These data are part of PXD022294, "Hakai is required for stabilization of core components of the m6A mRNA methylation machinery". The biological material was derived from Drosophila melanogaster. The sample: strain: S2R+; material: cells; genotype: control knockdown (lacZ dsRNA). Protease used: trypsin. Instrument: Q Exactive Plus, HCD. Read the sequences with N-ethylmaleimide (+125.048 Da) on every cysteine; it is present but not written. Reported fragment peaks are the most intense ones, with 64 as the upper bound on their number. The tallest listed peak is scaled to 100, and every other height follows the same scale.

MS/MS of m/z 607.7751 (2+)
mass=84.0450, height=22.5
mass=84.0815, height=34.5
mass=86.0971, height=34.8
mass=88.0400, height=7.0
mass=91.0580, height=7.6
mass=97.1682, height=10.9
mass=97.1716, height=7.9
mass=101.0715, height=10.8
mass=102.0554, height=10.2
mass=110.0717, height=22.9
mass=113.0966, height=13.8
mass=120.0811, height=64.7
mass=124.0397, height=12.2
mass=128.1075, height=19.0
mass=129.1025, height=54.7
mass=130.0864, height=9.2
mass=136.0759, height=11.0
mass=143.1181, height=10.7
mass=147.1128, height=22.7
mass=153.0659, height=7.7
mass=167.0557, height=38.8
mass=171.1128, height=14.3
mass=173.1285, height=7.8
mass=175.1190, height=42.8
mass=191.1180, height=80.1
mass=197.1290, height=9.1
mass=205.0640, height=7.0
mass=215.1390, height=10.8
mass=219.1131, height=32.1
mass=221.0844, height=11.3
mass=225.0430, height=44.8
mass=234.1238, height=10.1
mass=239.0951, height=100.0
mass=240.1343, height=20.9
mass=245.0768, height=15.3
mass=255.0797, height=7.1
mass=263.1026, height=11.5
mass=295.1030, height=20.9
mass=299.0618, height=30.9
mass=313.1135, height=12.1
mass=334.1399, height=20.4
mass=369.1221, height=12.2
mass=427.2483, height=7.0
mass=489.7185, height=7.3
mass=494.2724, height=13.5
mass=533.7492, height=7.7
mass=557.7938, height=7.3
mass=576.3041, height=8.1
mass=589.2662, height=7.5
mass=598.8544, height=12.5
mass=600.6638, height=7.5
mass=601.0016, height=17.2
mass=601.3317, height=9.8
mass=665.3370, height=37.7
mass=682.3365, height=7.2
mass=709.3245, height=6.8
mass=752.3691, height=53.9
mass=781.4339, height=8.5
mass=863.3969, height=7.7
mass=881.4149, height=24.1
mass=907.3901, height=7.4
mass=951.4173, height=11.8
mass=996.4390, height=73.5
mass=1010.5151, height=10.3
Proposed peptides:
* AFDESGNGYVR (confidence 0.99)
Mods: none
Monoisotopic mass: 1213.5364 Da
Share of listed intensity explained: 39%
Fragment assignments:
84.0450 → E-H2O immonium
88.0400 → D immonium
102.0554 → E immonium
120.0811 → F immonium
136.0759 → Y immonium
175.1190 → y1
191.1180 → a2
219.1131 → b2
334.1399 → b3
489.7185 → y9-H2O^2+
494.2724 → y4
665.3370 → y6
752.3691 → y7
863.3969 → y8-H2O
881.4149 → y8
996.4390 → y9